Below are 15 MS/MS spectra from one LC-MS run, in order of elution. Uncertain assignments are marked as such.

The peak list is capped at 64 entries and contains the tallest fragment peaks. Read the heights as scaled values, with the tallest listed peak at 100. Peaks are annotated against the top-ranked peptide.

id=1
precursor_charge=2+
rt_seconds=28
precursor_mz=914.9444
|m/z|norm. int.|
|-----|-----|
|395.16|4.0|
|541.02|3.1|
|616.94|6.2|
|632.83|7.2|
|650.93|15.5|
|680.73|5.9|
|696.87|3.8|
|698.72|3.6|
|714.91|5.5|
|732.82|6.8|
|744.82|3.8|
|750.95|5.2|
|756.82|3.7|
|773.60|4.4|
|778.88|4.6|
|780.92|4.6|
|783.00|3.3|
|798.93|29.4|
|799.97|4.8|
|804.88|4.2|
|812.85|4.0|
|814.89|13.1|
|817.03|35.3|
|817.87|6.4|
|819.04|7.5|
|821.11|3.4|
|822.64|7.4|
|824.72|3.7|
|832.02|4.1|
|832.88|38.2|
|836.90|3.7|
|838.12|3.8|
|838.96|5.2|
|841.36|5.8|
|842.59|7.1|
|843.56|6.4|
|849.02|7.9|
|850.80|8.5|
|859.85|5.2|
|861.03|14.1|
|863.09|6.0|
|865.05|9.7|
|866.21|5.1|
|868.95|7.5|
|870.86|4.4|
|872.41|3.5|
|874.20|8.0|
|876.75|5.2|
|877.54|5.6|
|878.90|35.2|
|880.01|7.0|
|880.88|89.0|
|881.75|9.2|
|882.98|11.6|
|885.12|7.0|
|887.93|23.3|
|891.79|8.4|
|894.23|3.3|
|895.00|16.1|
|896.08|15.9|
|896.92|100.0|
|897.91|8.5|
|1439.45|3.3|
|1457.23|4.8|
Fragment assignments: no assignments
ID: unidentified
Observed mass: 1827.874 Da

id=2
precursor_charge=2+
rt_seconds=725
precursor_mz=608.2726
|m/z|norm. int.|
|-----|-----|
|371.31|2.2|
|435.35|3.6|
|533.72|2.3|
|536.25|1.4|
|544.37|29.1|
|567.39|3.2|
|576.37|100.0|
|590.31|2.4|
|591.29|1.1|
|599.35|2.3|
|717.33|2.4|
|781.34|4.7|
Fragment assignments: 435.35 = y3, 781.34 = b4, 599.35 = precursor-H2O(2+)
ID: [TMT6plex]-EC[Carbamidomethyl]M[Oxidation]DM[Oxidation]LR
Probability correct: 60%
Competing matches: none in contention
Observed mass: 1214.531 Da

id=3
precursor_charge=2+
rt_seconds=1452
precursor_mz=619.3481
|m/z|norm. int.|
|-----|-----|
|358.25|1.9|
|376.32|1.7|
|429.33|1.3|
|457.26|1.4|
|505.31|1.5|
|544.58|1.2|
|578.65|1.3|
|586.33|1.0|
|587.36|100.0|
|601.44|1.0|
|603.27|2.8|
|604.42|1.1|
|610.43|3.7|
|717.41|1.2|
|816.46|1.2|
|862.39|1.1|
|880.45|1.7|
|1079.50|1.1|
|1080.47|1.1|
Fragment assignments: 587.36 = y3-NH3, 610.43 = precursor-H2O(2+)
ID: [TMT6plex]-ADAM[Oxidation]VEK[TMT6plex]
Probability correct: 45%
Competing matches: none in contention
Observed mass: 1236.682 Da

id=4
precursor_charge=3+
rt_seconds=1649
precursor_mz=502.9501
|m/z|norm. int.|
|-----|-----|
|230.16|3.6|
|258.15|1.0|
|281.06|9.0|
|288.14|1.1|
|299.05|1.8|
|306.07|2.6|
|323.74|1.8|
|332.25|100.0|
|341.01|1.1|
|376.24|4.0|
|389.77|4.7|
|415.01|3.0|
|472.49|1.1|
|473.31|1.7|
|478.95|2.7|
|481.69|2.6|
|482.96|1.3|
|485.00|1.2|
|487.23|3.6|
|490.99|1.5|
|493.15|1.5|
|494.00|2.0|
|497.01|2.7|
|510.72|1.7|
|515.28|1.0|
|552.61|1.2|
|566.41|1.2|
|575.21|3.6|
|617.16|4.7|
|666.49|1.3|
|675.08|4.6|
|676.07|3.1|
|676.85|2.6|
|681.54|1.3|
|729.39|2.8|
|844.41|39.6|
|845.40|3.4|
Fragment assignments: 376.24 = y1, 332.25 = y3(2+), 389.77 = y4(2+), 575.21 = y7(2+), 487.23 = b2, 729.39 = b4, 844.41 = b5, 497.01 = precursor-H2O(3+), 845.40 = b5+i
ID: [TMT6plex]-QELEDMRK[TMT6plex]
Probability correct: 90%
Competing matches: none in contention
Monoisotopic mass: 1505.8278 Da | Backbone bonds with an ion: 5 of 7 | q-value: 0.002 | From protein: Coiled-coil domain-containing protein 91 (CCDC91, Q7Z6B0) | Protein's organism: Homo sapiens | Observed mass: 1505.828 Da | Residues whose order the peaks leave open: L3-E4, M6-R7

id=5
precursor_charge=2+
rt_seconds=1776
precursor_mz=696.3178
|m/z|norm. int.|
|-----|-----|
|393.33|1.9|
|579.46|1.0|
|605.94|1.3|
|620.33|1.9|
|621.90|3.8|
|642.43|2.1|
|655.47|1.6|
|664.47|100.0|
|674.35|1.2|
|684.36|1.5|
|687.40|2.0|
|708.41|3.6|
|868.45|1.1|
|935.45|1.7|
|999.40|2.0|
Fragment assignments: 393.33 = b1, 708.41 = b3, 868.45 = b4
ID: [TMT6plex]-YWEC[Carbamidomethyl]M[Oxidation]TTR
Probability correct: 90%
Competing matches: none in contention
Monoisotopic mass: 1390.6212 Da | Backbone bonds with an ion: 3 of 7 | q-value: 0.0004 | From protein: Set1/Ash2 histone methyltransferase complex subunit ASH2 (ASH2L, Q9UBL3) | Protein's organism: Homo sapiens | Observed mass: 1390.621 Da | Residues whose order the peaks leave open: W2-E3, M5-R8

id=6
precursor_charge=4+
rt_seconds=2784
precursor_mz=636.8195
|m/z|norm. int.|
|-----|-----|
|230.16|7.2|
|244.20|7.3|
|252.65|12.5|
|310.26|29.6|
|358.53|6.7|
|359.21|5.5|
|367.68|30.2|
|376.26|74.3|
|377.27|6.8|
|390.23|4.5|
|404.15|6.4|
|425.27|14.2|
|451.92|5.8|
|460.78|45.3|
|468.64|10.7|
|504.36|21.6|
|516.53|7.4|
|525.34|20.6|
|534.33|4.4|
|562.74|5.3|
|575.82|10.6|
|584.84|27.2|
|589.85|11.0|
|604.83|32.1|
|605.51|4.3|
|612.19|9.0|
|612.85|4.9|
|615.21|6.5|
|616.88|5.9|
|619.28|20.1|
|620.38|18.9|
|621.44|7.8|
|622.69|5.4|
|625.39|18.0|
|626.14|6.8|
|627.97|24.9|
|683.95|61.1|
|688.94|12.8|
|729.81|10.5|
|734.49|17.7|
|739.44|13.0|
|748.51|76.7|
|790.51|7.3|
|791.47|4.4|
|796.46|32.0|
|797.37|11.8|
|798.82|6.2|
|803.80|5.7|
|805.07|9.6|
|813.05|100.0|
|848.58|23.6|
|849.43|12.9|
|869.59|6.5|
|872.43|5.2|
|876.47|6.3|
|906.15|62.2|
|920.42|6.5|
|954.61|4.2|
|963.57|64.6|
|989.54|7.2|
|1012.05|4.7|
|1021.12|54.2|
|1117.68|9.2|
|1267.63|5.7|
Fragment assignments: no assignments
ID: no confident match
Observed mass: 2543.249 Da

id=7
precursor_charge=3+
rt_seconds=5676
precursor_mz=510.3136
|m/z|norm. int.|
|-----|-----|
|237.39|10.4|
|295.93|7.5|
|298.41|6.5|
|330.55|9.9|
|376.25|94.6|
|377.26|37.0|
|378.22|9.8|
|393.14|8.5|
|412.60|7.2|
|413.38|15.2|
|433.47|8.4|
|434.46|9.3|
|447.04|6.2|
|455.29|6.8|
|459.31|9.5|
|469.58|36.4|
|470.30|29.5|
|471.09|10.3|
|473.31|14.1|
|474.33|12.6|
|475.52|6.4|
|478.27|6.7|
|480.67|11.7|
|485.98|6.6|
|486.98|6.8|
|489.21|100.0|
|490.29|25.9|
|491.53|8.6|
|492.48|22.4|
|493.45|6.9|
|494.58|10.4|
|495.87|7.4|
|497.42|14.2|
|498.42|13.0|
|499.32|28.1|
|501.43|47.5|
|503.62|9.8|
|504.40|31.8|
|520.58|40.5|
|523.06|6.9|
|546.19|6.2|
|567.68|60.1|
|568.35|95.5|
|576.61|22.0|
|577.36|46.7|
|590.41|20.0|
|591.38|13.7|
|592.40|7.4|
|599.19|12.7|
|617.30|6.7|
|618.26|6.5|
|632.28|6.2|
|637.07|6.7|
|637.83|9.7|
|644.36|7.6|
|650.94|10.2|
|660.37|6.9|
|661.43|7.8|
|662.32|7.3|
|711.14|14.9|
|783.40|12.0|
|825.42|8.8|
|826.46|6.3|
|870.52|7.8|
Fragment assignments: no assignments
ID: not identified
Observed mass: 1527.919 Da

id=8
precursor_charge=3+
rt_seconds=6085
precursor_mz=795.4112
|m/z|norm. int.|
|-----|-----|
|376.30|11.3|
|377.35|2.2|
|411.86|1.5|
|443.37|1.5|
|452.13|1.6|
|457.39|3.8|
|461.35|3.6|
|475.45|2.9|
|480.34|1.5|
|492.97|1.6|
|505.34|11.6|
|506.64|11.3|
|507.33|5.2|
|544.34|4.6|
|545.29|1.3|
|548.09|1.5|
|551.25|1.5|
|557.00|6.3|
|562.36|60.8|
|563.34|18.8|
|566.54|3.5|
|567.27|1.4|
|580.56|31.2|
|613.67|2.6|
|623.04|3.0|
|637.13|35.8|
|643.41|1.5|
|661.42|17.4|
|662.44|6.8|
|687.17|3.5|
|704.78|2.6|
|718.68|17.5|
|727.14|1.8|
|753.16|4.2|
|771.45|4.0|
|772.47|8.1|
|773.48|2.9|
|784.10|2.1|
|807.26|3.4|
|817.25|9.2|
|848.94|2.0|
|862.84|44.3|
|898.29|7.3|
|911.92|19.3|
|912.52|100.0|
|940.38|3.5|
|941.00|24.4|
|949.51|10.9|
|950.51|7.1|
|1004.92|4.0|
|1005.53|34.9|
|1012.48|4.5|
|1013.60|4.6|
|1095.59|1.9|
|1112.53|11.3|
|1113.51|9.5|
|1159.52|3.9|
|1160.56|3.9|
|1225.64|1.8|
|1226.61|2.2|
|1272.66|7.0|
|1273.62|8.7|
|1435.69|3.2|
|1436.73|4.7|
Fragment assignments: no assignments
ID: unidentified
Observed mass: 2383.212 Da

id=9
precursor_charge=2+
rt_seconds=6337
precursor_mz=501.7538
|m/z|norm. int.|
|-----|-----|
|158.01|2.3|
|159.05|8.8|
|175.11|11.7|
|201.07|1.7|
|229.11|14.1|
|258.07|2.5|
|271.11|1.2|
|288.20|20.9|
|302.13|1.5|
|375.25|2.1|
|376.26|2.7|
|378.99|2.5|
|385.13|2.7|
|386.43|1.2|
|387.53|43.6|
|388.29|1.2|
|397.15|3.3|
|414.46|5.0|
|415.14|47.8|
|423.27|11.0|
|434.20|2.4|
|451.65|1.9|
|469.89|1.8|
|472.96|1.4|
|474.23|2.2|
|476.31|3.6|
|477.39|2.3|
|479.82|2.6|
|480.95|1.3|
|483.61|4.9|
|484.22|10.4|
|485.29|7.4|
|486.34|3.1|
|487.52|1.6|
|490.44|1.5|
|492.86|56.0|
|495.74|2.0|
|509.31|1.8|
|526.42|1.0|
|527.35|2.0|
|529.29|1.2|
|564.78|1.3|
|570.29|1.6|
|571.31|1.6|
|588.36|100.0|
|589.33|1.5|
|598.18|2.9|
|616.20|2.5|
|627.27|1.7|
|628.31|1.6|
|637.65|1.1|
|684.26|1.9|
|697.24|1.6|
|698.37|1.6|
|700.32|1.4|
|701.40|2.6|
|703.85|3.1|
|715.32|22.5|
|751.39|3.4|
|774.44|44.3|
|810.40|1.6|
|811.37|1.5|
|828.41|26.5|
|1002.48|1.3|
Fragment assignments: no assignments
ID: unidentified
Observed mass: 1001.493 Da

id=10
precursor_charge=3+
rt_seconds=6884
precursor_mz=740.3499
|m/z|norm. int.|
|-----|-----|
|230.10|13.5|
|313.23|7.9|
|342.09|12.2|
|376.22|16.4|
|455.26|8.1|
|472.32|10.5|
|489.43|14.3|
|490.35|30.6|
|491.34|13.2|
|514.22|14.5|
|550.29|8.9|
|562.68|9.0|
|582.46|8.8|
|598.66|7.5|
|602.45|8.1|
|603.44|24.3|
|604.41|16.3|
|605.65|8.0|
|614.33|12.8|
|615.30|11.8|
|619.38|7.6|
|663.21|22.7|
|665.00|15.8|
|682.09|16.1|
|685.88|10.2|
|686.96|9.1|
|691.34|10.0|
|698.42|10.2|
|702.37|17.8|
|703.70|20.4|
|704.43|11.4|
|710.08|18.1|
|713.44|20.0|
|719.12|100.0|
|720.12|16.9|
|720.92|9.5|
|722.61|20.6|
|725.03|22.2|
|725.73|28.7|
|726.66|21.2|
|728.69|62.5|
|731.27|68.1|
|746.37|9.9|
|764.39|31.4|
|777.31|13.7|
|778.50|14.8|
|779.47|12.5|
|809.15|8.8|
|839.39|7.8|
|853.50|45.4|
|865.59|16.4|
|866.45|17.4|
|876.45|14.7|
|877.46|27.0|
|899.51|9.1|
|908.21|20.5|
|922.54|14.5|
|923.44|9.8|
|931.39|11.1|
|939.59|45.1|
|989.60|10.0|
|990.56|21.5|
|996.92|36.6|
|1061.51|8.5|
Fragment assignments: no assignments
ID: not identified
Observed mass: 2218.028 Da

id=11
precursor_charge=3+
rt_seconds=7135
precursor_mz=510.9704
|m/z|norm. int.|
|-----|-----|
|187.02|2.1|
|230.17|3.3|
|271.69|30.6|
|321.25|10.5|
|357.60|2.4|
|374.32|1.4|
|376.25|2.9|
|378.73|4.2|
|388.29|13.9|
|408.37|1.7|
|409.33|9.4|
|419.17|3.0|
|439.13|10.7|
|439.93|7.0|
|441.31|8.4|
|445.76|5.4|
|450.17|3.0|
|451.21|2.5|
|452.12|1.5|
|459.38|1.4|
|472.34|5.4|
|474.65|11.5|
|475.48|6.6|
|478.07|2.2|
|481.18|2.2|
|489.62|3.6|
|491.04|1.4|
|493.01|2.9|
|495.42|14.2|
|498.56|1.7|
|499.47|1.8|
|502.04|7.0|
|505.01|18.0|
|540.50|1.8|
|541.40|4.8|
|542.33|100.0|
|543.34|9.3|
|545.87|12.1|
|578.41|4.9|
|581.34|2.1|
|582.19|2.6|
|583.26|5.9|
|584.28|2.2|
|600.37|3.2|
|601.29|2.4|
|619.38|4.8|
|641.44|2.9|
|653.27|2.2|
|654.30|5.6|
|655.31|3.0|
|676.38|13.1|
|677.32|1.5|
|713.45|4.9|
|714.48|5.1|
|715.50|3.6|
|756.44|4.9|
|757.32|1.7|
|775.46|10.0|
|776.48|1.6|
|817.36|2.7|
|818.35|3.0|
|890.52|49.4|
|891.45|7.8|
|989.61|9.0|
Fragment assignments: no assignments
ID: no confident match
Observed mass: 1529.889 Da

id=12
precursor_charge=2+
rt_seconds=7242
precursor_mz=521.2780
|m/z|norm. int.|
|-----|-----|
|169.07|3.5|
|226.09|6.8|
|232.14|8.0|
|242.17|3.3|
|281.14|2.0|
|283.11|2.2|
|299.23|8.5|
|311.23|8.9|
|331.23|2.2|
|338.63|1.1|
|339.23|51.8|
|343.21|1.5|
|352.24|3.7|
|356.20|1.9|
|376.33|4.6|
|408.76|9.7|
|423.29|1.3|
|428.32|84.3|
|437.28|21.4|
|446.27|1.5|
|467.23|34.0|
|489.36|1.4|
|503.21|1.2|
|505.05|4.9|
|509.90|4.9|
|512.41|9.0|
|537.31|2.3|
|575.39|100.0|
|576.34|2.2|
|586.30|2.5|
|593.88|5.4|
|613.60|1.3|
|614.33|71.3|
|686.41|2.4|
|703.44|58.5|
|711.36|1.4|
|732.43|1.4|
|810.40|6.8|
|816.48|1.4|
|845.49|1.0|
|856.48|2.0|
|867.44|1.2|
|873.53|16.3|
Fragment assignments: no assignments
ID: no confident match
Observed mass: 1040.541 Da

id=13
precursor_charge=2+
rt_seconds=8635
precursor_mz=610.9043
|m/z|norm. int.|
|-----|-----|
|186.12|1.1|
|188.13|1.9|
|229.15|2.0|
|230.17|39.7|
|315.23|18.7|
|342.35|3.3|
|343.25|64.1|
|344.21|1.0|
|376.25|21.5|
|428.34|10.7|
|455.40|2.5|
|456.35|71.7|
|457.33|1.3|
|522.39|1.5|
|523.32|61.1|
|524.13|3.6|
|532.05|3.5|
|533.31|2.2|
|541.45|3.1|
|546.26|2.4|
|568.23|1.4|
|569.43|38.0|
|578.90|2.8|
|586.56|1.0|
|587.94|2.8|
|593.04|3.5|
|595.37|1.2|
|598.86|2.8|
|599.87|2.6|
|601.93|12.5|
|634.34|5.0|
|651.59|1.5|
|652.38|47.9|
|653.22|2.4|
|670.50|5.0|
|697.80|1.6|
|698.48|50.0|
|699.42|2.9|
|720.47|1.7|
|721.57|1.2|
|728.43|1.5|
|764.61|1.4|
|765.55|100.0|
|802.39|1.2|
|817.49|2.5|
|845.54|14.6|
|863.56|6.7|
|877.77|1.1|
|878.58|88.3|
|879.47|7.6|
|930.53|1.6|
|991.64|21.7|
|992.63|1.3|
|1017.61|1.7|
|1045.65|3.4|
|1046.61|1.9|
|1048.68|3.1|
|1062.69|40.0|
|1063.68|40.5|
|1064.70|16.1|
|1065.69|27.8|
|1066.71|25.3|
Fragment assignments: no assignments
ID: not identified
Observed mass: 1219.794 Da

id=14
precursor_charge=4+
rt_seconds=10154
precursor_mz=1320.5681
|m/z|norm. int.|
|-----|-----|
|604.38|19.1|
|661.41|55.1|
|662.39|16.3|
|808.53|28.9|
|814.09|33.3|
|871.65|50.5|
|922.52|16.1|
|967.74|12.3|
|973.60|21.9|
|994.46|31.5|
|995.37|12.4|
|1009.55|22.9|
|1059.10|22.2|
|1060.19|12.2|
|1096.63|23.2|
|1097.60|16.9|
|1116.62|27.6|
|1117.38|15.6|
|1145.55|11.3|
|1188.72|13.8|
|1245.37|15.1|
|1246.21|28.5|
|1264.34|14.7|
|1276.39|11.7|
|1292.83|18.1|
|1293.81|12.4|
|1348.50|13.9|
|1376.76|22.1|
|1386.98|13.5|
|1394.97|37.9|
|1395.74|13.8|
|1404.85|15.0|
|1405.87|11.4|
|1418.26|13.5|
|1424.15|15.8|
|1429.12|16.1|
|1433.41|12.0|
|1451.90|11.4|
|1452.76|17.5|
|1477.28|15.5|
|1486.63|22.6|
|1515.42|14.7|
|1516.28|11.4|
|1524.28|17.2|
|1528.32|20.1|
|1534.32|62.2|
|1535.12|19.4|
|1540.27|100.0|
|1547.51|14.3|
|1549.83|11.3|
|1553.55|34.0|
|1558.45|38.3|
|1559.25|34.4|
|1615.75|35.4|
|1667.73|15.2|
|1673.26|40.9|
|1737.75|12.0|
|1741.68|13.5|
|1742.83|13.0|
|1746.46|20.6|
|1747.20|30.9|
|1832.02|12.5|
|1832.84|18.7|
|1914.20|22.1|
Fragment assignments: no assignments
ID: no confident match
Observed mass: 5278.243 Da

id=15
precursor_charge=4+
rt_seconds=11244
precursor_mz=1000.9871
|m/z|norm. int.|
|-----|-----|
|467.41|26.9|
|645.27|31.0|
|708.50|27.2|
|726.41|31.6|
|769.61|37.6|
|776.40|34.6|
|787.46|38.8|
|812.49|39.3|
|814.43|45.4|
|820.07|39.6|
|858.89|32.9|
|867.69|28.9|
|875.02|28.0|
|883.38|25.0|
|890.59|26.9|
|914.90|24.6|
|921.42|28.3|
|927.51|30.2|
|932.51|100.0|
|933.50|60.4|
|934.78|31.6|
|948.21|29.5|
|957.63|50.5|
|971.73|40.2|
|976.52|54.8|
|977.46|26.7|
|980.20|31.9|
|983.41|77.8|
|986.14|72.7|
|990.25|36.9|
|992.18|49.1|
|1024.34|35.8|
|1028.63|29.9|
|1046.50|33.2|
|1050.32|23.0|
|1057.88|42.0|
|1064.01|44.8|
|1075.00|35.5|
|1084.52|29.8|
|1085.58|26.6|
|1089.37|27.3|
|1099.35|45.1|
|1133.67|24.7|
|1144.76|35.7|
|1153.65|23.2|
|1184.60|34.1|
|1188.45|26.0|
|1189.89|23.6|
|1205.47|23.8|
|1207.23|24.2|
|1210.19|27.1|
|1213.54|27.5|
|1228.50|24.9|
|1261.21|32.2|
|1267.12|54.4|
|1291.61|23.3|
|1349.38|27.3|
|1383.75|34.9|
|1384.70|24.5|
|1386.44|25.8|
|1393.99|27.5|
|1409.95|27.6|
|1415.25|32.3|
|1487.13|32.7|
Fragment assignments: no assignments
ID: no confident match
Observed mass: 3999.919 Da

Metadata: The sample is from Homo sapiens. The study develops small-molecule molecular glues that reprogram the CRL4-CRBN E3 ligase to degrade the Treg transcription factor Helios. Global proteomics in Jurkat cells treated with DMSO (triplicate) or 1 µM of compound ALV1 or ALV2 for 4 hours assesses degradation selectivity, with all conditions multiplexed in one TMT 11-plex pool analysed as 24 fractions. Digested with trypsin. The fragmentation method was CID, and the measurements were made on Orbitrap Fusion Lumos. Expect fragment mass errors of up to 0.5 m/z.